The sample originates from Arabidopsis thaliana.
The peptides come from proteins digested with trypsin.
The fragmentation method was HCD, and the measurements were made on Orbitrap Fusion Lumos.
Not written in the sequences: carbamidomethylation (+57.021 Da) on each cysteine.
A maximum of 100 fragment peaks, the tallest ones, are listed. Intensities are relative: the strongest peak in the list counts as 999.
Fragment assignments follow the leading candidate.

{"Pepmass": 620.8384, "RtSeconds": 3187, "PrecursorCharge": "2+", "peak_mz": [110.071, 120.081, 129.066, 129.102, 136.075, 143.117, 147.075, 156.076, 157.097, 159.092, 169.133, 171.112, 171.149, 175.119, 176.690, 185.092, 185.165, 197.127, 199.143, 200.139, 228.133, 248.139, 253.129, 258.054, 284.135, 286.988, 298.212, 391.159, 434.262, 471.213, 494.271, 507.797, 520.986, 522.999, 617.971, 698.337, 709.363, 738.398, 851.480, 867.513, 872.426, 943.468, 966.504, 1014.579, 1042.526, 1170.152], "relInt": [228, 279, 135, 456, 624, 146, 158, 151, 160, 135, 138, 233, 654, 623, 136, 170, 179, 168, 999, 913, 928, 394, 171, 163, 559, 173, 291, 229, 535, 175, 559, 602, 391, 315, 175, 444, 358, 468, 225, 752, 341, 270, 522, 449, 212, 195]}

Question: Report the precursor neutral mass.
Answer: With 1.00728 as the proton mass, (m/z − 1.00728) × 2 = 1239.662 Da.

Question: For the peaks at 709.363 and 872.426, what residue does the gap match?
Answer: It works out to 163.063, which fits tyrosine (Y) (residue mass 163.063).

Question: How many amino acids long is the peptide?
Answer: 12 residues.

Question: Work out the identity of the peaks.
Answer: imm. H 110.071, y1-18 129.066, imm. Y 136.075, y1 147.075, a2 171.149, b2 199.143, y2 284.135, b3 298.212, y4 494.271, y7 709.363, y8 872.426, y9 943.468, y10 1042.526

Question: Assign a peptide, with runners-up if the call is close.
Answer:
1. VVVAYGGTPIHQ (near certain)

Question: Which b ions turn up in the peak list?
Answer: b2 and b3.

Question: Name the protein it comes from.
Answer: DEAD-box ATP-dependent RNA helicase 11 (RH11, Q8LA13), residues 260 to 271 (other genes whose proteins hold it: 1).